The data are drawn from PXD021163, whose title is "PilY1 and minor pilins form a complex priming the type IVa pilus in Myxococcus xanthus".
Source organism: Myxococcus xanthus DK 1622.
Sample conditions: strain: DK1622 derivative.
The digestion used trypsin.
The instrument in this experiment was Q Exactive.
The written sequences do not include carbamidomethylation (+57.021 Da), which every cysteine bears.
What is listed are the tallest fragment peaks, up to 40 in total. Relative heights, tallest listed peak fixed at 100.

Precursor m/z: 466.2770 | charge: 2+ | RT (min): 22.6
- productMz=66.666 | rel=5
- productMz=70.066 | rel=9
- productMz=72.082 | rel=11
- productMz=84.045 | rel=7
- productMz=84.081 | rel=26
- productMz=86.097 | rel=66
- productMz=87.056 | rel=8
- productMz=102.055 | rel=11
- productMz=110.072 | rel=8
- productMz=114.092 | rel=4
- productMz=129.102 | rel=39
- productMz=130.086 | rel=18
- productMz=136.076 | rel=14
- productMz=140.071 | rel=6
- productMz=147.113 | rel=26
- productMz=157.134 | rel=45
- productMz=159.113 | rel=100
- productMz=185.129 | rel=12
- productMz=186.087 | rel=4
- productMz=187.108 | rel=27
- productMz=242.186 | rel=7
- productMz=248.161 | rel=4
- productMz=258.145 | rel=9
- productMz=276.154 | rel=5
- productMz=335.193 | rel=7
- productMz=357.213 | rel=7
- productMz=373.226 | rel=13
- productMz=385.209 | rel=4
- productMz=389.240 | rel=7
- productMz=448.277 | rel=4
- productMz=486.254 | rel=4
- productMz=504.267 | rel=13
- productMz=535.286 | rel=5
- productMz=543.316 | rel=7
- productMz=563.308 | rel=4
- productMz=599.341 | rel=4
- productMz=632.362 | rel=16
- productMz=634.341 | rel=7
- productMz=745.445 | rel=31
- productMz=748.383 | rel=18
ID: SVLKDIEK
Conf.: very strong
Next best: none
Theoretical neutral mass: 930.5386 Da; Precursor error: +0.9 ppm; Explained intensity: 72%; Backbone bonds with an ion: 6 of 7; Protein: Ribosome-recycling factor (frr, Q1D1I2); Taxon: Myxococcus xanthus; Order not shown by the fragments: S1-V2
Annotation:
V immonium: 72.082
E-H2O immonium: 84.045
K-NH3 immonium: 84.081
L/I immonium: 86.097
E immonium: 102.055
y1-H2O: 129.102
y1-NH3: 130.086
y1: 147.113
a2: 159.113
b2: 187.108
internal LK: 242.186
y2-H2O: 258.145
y2: 276.154
internal LKD: 357.213
y6++: 373.226
y3: 389.240
y4-H2O: 486.254
y4: 504.267
b5: 543.316
y5: 632.362
y6: 745.445
Probably mixed in: ALNADLSTK (2+, m/z 466.76): b2 185.129, y2 248.161, y3 335.193, y4 448.277, y5 563.308, y6 634.341, y7 748.383